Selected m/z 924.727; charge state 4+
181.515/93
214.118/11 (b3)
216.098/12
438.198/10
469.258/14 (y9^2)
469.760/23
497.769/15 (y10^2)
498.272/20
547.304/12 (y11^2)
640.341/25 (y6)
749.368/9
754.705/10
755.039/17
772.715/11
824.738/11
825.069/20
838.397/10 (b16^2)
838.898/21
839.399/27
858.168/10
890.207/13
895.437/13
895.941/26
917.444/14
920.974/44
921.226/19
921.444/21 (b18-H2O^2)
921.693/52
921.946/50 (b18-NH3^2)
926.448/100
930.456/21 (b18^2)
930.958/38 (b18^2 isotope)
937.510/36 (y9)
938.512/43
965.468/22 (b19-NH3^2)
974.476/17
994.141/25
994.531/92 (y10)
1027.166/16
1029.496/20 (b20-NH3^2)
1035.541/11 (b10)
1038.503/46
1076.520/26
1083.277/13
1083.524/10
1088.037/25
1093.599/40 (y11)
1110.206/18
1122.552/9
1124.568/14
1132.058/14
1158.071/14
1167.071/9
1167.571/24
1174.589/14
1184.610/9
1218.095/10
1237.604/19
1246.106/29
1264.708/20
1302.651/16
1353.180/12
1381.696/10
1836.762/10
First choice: AAAINC[+57.0215]LAHIASHSEELASQVSATGLVGPTVGHLADK [low]
Observed mass: 3694.879 Da

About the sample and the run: The sample material stems from Chlamydomonas reinhardtii. Sample conditions: strain: CC-4422 (dhc1b-3, mt+); genotype: dhc1b-3 temperature-sensitive dynein-2 heavy chain mutant; material: cilia; treatment: 34 °C for 10 hours, in situ DSSO cross-linking; medium: Tris-acetate-phosphate (TAP); extract: DSSO cross-linked peptides, size exclusion chromatography fraction; fraction: SEC B2. Protein digestion was performed with trypsin. The mass spectrometer was Orbitrap Eclipse.